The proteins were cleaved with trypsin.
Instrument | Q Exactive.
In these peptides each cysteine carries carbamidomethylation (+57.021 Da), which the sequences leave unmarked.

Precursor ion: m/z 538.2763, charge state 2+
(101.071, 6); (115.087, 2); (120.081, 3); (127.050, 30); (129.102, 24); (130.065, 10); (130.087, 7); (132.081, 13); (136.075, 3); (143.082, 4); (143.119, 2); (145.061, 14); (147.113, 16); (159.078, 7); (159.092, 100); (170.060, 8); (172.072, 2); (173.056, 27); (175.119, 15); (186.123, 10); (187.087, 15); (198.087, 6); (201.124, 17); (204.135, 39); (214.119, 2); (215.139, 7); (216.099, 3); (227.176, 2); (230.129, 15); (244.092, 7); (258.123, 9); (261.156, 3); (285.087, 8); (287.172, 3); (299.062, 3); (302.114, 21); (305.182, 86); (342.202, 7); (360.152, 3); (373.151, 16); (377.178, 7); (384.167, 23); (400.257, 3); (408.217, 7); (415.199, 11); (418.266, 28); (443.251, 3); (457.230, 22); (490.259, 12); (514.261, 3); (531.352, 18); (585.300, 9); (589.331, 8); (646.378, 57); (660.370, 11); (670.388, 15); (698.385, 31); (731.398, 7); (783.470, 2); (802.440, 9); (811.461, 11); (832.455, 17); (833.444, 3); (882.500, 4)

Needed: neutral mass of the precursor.
Take the m/z, subtract 1.00728, multiply what remains by 2, and you get 1074.538 Da.

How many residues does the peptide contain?
A total of 10 residues.

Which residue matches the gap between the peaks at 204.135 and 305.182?
That is a gap of 101.047, so it matches threonine (T) (residue mass 101.048).

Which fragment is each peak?
147.113 y1 | 204.135 y2 | 305.182 y3 | 418.266 y4 | 531.352 y5 | 646.378 y6 | 832.455 y7 | 173.056 b2 | 244.092 b3 | 129.102 y1-H2O | 130.087 y1-NH3 | 186.123 y2-H2O | 287.172 y3-H2O | 400.257 y4-H2O | 408.217 y7-NH3(2+) | 443.251 y8-H2O(2+) | 145.061 a2 | 216.099 a3 | 159.078 int TG | 215.139 int IT | 227.176 int II | 230.129 int AW-CO | 258.123 int AW | 302.114 int WD | 342.202 int DII | 373.151 int DAW | 415.199 int WDI | 159.092 imm. W

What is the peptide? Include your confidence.
GDAWDIITGK
Certainty: almost certain, 99%
Competing matches: none
Likely co-fragmented peptide: IRDEALIAAAVLSDR (3+, m/z 538.31): 175.119 y1 | 377.178 y3 | 490.259 y4 | 514.261 b4 | 585.300 b5 | 589.331 y5 | 660.370 y6 | 698.385 b6 | 802.440 y8 | 882.500 b8